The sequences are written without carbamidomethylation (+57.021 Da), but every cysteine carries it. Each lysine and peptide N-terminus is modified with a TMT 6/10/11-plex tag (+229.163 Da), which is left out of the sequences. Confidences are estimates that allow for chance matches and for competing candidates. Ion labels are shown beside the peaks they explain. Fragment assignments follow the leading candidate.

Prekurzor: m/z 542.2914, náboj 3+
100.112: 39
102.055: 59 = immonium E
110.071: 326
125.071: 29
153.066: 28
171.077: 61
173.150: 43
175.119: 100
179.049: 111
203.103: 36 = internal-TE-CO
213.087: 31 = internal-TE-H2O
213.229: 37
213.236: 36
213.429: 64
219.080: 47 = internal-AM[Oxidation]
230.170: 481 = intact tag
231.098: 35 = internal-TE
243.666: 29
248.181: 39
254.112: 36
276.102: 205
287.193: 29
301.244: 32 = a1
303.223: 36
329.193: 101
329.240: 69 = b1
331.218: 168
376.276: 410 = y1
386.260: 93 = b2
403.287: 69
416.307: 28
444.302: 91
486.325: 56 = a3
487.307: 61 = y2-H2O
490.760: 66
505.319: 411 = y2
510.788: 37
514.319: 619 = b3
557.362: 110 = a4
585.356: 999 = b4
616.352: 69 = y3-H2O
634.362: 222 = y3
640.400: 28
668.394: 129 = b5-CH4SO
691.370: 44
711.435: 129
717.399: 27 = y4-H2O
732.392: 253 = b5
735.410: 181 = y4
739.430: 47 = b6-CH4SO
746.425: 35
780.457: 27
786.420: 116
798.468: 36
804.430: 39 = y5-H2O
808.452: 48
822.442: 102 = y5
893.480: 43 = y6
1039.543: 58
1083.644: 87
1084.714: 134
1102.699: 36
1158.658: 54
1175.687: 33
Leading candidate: VGQAM[Oxidation]ASTEEK
How sure: near certain
Modifications: oxidation on M5 | Chemical formula: C62[13C]8H119N15[15N]2O24S | Calculated monoisotopic mass: 1623.8544 Da | Mass error: -1.2 ppm | Bond coverage: 10 of 10 | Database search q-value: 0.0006 | Source protein: Dolichyl-diphosphooligosaccharide--protein glycosyltransferase subunit STT3A (STT3A, P46977) | Position in protein: 555-565 | Precursor neutral mass: 1623.852 Da

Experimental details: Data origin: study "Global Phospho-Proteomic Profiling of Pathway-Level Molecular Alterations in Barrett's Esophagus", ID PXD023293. Sampled organism(s): Homo sapiens. Sample conditions: material: esophageal biopsy; multiplexed: Barrett's esophagus, paired adjacent normal and non-Barrett's control biopsies. Cleavage enzyme: trypsin. Instrument for these spectra: Q Exactive HF-X. Where isotope peaks gave a fragment's charge, it was converted to its singly charged m/z.